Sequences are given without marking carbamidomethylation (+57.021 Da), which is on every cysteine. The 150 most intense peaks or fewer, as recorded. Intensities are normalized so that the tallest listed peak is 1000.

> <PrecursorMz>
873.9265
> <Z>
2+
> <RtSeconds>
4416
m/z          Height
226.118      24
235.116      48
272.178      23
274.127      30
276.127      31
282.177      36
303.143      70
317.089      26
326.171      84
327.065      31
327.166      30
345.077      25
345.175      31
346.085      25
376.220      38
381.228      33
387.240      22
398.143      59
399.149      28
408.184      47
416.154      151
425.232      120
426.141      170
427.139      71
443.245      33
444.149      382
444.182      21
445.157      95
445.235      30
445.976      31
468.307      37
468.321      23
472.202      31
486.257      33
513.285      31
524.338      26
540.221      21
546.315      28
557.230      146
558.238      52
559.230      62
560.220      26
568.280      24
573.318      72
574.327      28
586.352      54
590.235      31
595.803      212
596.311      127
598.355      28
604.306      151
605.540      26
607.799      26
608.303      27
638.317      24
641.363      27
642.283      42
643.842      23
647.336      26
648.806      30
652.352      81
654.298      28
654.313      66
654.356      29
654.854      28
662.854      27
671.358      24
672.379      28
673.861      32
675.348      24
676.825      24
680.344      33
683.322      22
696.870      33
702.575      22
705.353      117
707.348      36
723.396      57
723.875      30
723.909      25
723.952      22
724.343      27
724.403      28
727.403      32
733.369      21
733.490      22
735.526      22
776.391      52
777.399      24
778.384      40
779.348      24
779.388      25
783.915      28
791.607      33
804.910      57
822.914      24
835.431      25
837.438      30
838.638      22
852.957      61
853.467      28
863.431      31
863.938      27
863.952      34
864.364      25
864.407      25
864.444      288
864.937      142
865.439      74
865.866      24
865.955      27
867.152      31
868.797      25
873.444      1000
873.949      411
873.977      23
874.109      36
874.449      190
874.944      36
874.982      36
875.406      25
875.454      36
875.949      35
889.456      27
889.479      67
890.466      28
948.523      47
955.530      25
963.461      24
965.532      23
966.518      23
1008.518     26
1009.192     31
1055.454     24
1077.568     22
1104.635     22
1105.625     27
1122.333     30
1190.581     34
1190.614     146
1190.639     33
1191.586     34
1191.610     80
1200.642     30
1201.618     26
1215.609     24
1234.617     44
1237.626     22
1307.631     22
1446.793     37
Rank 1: CN[Ammonia-loss]SVLPGFIATPMTQK
Est. probability: 70%
Next best: none of these - 30%
Measured neutral mass: 1745.838 Da
Fragment matches: a3 = 317.089, b3 = 345.077, y3 = 376.220, a4 = 416.154, b4-H2O = 426.141, b4 = 444.149, b4+i = 445.157, y8^2 = 445.235, b5 = 557.230, b5+i = 558.238, y11^2 = 595.803, y5 = 604.306, y12-NH3^2 = 643.842, y12^2 = 652.352, b6 = 654.298, y6 = 705.353, y7 = 776.391, y7+i = 777.399, y8 = 889.479, y11 = 1190.614, y11+i = 1191.610

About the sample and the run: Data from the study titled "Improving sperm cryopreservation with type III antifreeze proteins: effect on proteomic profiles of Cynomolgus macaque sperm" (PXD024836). Experimental condition: organism: Macaca fascicularis; material: sperm. Proteins were subjected to digestion with trypsin. The peptides were measured on timsTOF Pro.